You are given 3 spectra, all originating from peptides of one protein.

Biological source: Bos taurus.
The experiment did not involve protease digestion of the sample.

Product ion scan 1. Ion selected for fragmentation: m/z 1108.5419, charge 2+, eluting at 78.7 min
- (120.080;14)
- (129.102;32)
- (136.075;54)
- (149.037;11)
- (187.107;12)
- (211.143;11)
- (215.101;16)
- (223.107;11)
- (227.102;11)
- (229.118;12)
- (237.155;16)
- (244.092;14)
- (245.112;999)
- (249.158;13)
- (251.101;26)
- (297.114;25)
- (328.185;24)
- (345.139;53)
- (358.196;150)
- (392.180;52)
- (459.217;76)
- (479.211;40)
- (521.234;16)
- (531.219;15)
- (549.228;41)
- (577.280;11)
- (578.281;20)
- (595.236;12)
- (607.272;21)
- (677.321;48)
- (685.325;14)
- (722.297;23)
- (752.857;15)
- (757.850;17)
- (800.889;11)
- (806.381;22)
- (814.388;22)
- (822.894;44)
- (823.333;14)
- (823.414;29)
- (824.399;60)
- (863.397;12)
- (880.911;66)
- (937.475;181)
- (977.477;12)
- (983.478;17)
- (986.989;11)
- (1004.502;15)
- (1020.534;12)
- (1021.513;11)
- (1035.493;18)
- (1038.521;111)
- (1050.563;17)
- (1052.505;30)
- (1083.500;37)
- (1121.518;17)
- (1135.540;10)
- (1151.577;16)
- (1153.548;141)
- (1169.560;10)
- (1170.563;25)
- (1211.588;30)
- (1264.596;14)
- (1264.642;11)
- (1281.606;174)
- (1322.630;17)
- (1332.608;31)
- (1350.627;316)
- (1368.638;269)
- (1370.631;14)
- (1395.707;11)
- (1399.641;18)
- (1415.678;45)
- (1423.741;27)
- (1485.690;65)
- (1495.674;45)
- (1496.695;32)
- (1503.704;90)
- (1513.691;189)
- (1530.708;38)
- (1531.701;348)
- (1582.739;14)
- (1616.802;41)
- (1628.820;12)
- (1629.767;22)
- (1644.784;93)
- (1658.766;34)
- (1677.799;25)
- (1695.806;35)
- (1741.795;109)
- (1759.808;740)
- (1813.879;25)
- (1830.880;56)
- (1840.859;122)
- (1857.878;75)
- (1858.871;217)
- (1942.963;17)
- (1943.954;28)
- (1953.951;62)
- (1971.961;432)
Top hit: TQDGFKFLTDQSYIDVLPE
Probability correct: 99%
Peak assignments: y2 = 245.112, b15 = 1759.808, b17 = 1971.961, b13 = 1531.701, b12-H2O = 1350.627, b12 = 1368.638, b16 = 1858.871, b13-H2O = 1513.691, b8 = 937.475, b11 = 1281.606, y3 = 358.196, b10 = 1153.548, b16-H2O = 1840.859, b9 = 1038.521, b15-H2O = 1741.795, b14 = 1644.784, a13 = 1503.704, b17-H2O = 1953.951, a16 = 1830.880, immonium Y = 136.075, b3 = 345.139, int YID = 392.180, b6 = 677.321, b14²⁺ = 822.894, b5 = 549.228, int SYID = 479.211, a17 = 1943.954, int SY = 251.101, int IDV = 328.185, b7-H2O = 806.381, b14-NH3²⁺ = 814.388, a5 = 521.234, int DV = 215.101, b5-H2O = 531.219, immonium F = 120.080, int QD = 244.092, int ID = 229.118, b17-H2O²⁺ = 977.477, int DV-CO = 187.107, y2-H2O = 227.102, int SY-CO = 223.107, b10²⁺ = 577.280, int LP = 211.143, b10-H2O = 1135.540

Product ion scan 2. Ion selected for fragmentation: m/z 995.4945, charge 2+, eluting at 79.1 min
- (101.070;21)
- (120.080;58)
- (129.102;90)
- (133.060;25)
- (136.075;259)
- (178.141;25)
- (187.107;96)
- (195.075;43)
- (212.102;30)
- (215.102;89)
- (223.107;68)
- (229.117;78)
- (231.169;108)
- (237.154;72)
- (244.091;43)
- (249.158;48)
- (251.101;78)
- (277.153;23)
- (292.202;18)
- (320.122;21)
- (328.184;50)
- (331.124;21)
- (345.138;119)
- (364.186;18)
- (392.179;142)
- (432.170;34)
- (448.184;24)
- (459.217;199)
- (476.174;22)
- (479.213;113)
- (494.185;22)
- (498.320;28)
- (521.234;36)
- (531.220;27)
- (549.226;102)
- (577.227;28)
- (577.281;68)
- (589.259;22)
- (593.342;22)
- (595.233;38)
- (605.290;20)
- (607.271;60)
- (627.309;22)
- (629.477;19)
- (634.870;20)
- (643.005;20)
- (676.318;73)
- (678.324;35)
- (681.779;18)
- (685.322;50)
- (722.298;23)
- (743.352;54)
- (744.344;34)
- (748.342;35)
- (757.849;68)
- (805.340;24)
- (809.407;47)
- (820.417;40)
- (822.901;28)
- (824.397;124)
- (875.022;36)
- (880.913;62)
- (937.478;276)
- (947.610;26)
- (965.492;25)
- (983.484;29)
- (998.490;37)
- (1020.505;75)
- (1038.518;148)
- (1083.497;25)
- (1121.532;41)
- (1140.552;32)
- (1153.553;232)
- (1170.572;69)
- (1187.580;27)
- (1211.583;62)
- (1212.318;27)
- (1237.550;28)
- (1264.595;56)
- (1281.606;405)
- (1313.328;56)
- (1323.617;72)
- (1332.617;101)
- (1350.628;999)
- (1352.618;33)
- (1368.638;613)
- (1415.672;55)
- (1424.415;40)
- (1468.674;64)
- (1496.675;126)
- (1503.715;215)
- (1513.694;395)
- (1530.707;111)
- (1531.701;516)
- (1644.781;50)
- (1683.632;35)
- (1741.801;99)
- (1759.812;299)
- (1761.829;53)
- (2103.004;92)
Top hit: TQDGFKFLTDQSYIDVL
Probability correct: 99%
Peak assignments: b12-H2O = 1350.628, b12 = 1368.638, b13 = 1531.701, b11 = 1281.606, b13-H2O = 1513.694, b15 = 1759.812, b8 = 937.478, immonium Y = 136.075, b10 = 1153.553, a13 = 1503.715, b9 = 1038.518, int YID = 392.179, b7 = 824.397, b3 = 345.138, int SYID = 479.213, y2 = 231.169, b5 = 549.226, b15-H2O = 1741.801, int DV-CO = 187.107, int DV = 215.102, int SY = 251.101, int ID = 229.117, b9-H2O = 1020.505, b12-NH3²⁺ = 676.318, b13-NH3²⁺ = 757.849, b10²⁺ = 577.281, int SY-CO = 223.107, immonium F = 120.080, b11-NH3 = 1264.595, y3-H2O = 328.184, b14 = 1644.781, int YI-CO = 249.158, int QD = 244.091, y7-NH3 = 820.417, a5 = 521.234, int TDQS = 432.170, b2-H2O = 212.102, b14²⁺ = 822.901, b5-H2O = 531.220, int QDGF = 448.184, int YI = 277.153, int DQSY = 494.185, int DQS = 331.124, immonium Q = 101.070, int DGF = 320.122, int SYI = 364.186

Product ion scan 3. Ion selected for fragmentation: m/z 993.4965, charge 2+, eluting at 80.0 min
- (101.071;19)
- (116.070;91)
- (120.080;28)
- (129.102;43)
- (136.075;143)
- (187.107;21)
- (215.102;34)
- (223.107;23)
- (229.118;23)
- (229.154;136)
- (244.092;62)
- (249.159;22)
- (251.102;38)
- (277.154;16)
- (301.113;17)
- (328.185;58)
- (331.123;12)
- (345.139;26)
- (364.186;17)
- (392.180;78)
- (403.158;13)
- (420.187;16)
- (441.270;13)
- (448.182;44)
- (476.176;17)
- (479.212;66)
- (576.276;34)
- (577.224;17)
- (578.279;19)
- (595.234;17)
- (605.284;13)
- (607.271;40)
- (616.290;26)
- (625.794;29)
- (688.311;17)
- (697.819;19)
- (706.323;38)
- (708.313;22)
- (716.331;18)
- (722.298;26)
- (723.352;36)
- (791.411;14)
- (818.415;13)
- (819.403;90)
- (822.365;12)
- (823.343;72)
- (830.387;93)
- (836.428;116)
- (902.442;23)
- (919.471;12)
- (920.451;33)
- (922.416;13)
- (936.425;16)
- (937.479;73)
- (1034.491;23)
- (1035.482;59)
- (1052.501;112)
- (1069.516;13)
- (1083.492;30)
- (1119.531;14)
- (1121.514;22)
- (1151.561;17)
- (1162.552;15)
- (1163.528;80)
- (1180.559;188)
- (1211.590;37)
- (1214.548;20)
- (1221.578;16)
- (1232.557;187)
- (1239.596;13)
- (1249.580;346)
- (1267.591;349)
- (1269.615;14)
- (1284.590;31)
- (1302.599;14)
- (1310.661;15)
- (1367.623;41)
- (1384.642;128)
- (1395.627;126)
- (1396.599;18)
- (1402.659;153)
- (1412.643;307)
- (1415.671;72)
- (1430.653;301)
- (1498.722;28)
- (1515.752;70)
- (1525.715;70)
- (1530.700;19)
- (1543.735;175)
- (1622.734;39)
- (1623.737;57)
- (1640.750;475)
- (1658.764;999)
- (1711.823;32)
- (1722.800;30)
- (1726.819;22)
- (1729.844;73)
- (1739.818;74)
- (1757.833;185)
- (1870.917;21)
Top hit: QDGFKFLTDQSYIDVLP
Probability correct: 99%
Peak assignments: b14 = 1658.764, b14-H2O = 1640.750, b11 = 1267.591, b11-H2O = 1249.580, b12-H2O = 1412.643, b12 = 1430.653, b10 = 1180.559, b15 = 1757.833, b13 = 1543.735, a12 = 1402.659, immonium Y = 136.075, y2 = 229.154, b7 = 836.428, b9 = 1052.501, y1 = 116.070, b7-NH3 = 819.403, b10-NH3 = 1163.528, int YID = 392.180, b15-H2O = 1739.818, a15 = 1729.844, b8 = 937.479, a13 = 1515.752, b13-H2O = 1525.715, int SYID = 479.212, b2 = 244.092, b9-NH3 = 1035.482, int IDV = 328.185, b4 = 448.182, b6-NH3 = 706.323, int SY = 251.102, b5 = 576.276, int DV = 215.102, b8-NH3 = 920.451, immonium F = 120.080, int TDQ = 345.139, int SY-CO = 223.107, int ID = 229.118, b9-H2O = 1034.491, int YI-CO = 249.159, b16 = 1870.917, int DV-CO = 187.107, a1 = 101.071, b3 = 301.113, int SYI = 364.186, a4 = 420.187, int YI = 277.154, b10-H2O = 1162.552, a11 = 1239.596, b7-H2O = 818.415, int IDVL = 441.270, int DQS = 331.123, b8-H2O = 919.471

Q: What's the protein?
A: Hepatocyte growth factor receptor (MET, Q769I5).

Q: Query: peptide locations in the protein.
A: TQDGFKFLTDQSYIDVL (223-239), TQDGFKFLTDQSYIDVLPE (223-241), QDGFKFLTDQSYIDVLP (224-240).

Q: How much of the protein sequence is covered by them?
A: 19 of 1384 residues (1%).